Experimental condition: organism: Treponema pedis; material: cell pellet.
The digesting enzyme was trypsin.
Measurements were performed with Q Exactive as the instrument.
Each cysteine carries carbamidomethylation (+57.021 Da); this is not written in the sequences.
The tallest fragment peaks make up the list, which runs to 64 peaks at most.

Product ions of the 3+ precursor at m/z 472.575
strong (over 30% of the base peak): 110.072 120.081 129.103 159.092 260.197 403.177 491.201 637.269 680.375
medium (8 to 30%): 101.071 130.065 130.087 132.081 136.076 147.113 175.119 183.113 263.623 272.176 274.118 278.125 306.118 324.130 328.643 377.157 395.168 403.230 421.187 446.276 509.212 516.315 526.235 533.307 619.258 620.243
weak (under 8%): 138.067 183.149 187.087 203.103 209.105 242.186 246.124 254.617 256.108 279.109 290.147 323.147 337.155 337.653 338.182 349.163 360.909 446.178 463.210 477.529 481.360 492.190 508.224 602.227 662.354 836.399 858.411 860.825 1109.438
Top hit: EGHANQVFSWLK, 0.99
Mods: none
Calculated monoisotopic mass: 1414.6993 Da
Matched intensity: 71%
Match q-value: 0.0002
Observed mass: 1414.703 Da
Annotation:
101.071: immonium Q
110.072: immonium H
120.081: immonium F
129.103: y1-H2O
130.087: y1-NH3
147.113: y1
159.092: immonium W
209.105: int. HA
242.186: y2-H2O
246.124: int. SW-CO
256.108: int. SW-H2O
260.197: y2
274.118: int. SW
306.118: b3-H2O
323.147: int. HAN
324.130: b3
377.157: b4-H2O
395.168: b4
403.177: int. FSW-H2O
421.187: int. FSW
446.276: y3
491.201: b5-H2O
509.212: b5
533.307: y4
619.258: b6-H2O
620.243: b6-NH3
637.269: b6
680.375: y5